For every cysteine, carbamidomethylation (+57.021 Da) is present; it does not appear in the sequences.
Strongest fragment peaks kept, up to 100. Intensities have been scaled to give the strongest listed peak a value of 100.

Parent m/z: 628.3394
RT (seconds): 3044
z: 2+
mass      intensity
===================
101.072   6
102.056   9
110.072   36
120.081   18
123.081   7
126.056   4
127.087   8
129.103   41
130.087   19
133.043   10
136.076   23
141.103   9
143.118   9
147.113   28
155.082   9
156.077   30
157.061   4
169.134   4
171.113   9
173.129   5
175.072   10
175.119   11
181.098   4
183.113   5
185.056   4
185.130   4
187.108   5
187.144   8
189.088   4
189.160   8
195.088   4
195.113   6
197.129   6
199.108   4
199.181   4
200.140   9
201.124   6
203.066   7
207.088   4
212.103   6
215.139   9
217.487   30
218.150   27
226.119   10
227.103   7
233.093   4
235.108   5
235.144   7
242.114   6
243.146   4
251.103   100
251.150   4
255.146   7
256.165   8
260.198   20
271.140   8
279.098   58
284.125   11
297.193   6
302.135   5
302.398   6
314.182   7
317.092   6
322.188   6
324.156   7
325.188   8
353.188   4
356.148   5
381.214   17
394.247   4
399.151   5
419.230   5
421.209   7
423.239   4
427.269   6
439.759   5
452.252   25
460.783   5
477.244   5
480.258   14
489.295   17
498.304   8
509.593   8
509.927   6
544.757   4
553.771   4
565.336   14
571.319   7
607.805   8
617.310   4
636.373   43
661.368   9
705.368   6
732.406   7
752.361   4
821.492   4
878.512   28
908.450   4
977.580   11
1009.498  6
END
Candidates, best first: {"DYVK[GG]ALAYAK": "99%"}
Elemental formula: C58H90N14O17 | Error: +2.7 ppm | From protein: WD repeat-containing protein 48 (WDR48, Q8TAF3) | Location: 118-127 | Measured neutral mass: 1254.664 Da | Order not shown by the fragments: D1-Y2
Fragment matches:
ion	m/z
y(1)-H2O+	129.10
y(1)-NH3+	130.09
imm. Y	136.08
y(1)+	147.11
y(2)-H2O+	200.14
y(2)-NH3+	201.12
y(2)+	218.15
a(2)+	251.10
internal-ALA	256.17
b(2)+	279.10
y(3)+	381.21
internal-ALAY	419.23
internal-K[GG]AL	427.27
y(7)++	439.76
y(4)+	452.25
y(8)++	489.30
internal-K[GG]ALA	498.30
y(5)+	565.34
y(6)+	636.37
y(7)+	878.51
y(8)+	977.58

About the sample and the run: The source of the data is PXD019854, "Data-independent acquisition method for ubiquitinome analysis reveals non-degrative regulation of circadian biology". The sample was sourced from Homo sapiens. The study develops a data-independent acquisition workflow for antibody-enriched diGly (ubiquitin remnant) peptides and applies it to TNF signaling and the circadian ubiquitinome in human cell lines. Sample details: strain: U2OS; material: cells; treatment: MG132 (proteasome inhibitor); dose: 10 µM; time: 4 h; medium: DMEM with 10% fetal bovine serum; extract: diGly (K-ε-GG) antibody enrichment; fraction: pool P1. The proteins underwent trypsin digestion. Instrument = Q Exactive; fragmentation = HCD.